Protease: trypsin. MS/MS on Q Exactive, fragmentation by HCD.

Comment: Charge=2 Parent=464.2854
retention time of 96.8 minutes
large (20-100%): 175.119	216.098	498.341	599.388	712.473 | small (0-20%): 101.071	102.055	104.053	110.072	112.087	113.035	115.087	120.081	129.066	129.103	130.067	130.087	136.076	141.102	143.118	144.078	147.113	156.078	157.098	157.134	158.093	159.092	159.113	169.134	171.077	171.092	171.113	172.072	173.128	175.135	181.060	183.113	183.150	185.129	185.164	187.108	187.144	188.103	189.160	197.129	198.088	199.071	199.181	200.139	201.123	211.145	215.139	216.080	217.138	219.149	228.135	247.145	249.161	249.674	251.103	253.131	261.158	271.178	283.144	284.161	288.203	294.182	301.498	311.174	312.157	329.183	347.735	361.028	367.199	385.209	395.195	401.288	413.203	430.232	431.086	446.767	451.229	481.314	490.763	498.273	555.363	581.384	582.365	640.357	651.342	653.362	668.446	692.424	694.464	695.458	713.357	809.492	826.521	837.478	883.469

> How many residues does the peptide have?
The peptide is 8 residues long.

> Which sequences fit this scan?
TNITPLLR (almost certain, 99%)

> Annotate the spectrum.
| m/z | ion |
|---|---|
| 175.119 | y1 |
| 288.203 | y2 |
| 401.288 | y3 |
| 498.341 | y4 |
| 249.674 | y4 2+ |
| 599.388 | y5 |
| 712.473 | y6 |
| 826.521 | y7 |
| 216.098 | b2 |
| 329.183 | b3 |
| 430.232 | b4 |
| 158.093 | y1-NH3 |
| 271.178 | y2-NH3 |
| 481.314 | y4-NH3 |
| 581.384 | y5-H2O |
| 582.365 | y5-NH3 |
| 694.464 | y6-H2O |
| 347.735 | y6-H2O 2+ |
| 809.492 | y7-NH3 |
| 198.088 | b2-H2O |
| 199.071 | b2-NH3 |
| 311.174 | b3-H2O |
| 312.157 | b3-NH3 |
| 413.203 | b4-NH3 |
| 188.103 | a2 |
| 183.150 | int PL-CO |
| 187.144 | int IT-CO |
| 197.129 | int IT-H2O |
| 200.139 | int NI-CO |
| 211.145 | int PL |
| 215.139 | int IT |
| 228.135 | int NI |
| 112.087 | Imm-R-NH3 |

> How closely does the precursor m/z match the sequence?
Since the calculated m/z is 464.2847, the error works out to +1.4 ppm.

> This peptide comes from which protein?
Sperm associated antigen 5 (SPAG5, A0A8V1AGN1, Gallus gallus), residues 38 to 45.

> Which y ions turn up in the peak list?
y1, y2, y3, y4, y5, y6 and y7.